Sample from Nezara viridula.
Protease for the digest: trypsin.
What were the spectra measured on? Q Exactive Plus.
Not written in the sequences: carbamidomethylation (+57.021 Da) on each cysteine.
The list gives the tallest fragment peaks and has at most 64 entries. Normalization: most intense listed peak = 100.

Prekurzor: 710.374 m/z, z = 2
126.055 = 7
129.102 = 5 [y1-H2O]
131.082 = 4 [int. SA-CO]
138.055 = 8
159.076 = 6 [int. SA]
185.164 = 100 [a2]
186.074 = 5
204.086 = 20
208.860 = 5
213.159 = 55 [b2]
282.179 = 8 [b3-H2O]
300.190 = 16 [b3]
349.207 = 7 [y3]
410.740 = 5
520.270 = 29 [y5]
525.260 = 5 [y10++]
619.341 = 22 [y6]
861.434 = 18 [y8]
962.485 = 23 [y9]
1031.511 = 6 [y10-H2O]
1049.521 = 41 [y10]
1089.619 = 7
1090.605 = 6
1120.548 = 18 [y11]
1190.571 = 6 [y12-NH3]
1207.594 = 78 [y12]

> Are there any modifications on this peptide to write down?
None to report.

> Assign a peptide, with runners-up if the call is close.
LVSASTNQVGNTTK, probability 99%